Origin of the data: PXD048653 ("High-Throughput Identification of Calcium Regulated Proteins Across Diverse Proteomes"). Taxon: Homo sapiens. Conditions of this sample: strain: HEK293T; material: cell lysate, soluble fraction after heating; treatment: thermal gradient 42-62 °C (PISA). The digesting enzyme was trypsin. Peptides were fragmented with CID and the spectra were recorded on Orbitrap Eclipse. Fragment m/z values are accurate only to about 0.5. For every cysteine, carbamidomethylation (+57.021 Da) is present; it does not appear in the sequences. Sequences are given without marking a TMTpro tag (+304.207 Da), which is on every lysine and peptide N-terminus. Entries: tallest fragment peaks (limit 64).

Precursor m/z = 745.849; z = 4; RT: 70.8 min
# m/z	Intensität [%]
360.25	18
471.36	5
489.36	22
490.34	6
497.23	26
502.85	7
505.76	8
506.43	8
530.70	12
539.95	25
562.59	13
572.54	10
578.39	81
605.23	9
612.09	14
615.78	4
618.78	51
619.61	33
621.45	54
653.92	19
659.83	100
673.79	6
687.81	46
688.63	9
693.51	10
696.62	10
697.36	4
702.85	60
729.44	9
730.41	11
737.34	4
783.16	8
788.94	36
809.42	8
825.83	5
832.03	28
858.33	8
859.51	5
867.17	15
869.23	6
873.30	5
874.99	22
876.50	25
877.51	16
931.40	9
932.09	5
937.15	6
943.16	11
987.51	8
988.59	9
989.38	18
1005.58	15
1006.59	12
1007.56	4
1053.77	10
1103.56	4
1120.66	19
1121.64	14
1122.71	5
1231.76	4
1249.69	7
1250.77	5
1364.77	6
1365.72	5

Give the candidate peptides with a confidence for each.
VTSFRDLIHDQDEDEEEEEGQR (0.99)

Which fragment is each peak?
360.25 y3; 471.36 y4-H2O; 489.36 y4; 490.34 y4 isotope; 539.95 b11+++; 562.59 b7++; 578.39 b12+++; 618.78 b8++ or y5; 621.45 b13+++; 659.83 b14+++; 687.81 b9++; 729.44 y6-H2O; 730.41 y6-NH3; 873.30 y14++; 876.50 y7; 877.51 y7 isotope; 931.40 b13++; 987.51 y8-H2O; 988.59 b14++ or y8-NH3; 1005.58 y8; 1006.59 y8 isotope; 1103.56 y9-NH3; 1120.66 y9; 1249.69 y10; 1250.77 y10 isotope; 1364.77 y11; 1365.72 y11 isotope